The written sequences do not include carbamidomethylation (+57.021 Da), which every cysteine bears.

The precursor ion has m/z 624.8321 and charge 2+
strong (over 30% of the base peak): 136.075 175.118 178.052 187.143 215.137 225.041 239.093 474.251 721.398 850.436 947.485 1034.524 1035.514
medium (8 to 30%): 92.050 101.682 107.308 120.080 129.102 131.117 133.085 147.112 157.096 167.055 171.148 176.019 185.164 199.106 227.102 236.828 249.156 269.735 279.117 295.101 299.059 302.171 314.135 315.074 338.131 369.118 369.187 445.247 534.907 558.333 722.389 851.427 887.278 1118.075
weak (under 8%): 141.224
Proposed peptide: TLSPEYLAAQR (99%)
PTMs: none
Formula: C55H89N15O18
Calculated mass: 1247.6510 Da
Mass error: -1.1 ppm
Explained intensity: 49%
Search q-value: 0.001
Neutral mass: 1247.650 Da
Termini: one end was not made by the enzyme
Fragment annotation: 136.075 is Y immonium, 175.118 is y1, 187.143 is a2, 199.106 is internal PE-28, 215.137 is b2, 227.102 is internal PE, 302.171 is b3, 314.135 is internal SPE, 445.247 is y4, 474.251 is y8(2+), 558.333 is y5, 721.398 is y6, 850.436 is y7, 947.485 is y8, 1034.524 is y9

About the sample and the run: Sample conditions: organism: bacterioplankton community (unclassified bacteria); material: seawater, 0.2-3 µm filter fraction (free-living bacteria); setting: coastal North Sea, 1 m depth, spring phytoplankton bloom; time: sampling day 7; time of day: 9 pm (late); fraction: gel slice 20. The sample was digested using trypsin. Fragmentation by HCD; spectra measured on Q Exactive.